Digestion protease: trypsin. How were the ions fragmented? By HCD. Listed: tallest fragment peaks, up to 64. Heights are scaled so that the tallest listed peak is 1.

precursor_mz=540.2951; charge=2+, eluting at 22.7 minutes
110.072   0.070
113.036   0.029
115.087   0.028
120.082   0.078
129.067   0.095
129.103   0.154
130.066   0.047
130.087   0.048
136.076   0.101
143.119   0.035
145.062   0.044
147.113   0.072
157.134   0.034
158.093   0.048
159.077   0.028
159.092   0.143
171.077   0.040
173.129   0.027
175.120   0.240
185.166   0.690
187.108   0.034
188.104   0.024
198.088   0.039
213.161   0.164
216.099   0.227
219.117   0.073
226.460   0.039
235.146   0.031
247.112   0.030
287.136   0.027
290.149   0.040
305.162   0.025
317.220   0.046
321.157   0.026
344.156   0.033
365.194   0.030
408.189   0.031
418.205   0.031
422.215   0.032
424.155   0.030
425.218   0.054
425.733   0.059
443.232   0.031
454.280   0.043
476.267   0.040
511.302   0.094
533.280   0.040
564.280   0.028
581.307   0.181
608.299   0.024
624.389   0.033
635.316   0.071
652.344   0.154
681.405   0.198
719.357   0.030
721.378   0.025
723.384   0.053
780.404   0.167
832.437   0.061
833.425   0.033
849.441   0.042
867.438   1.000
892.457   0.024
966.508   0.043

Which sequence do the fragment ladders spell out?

Precursor m/z = 540.2951, charge = 2+, neutral mass = 1078.576 Da.

y series from the C-terminal end, starting value H2O + H+ (19.018):
y1 175.120: +156.102 = R
y3 425.218: +250.098 = a gap that fits S + Y (order open)
y? 581.307: +156.089 = a gap that fits R, or G + V (order open)
y? 652.344: +71.037 = A
y? 723.384: +71.040 = A
y? 780.404: +57.020 = G
y? 867.438: +87.034 = S
y? 966.508: +99.070 = V
Last y ion to MH+: 113.07 = L/I

What the steps support is LVSGAA<gap 156.089><gap 250.098>R; they leave the rest open. Read L as L or I.

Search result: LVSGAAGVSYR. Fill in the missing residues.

156.089 Da is GV, whose residues add up to 156.090.
250.098 Da is SY, whose residues add up to 250.095.
Its calculated mass is 1078.577 Da, and the precursor gives 1078.576.

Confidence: high, 99%
Assignments: 129.07 [GA internal], 136.08 [Imm-Y], 145.06 [SG internal], 158.09 [y1-NH3+], 175.12 [y1+], 185.17 [a2+], 187.11 [VS internal], 198.09 [SGA-H2O internal], 213.16 [b2+], 216.10 [SGA internal], 287.14 [SGAA internal], 321.16 [y2-NH3+], 408.19 [y3-NH3+], 425.22 [y3+], 564.28 [y5-NH3+], 581.31 [y5+], 635.32 [y6-NH3+], 652.34 [y6+], 723.38 [y7+], 780.40 [y8+], 867.44 [y9+], 966.51 [y10+]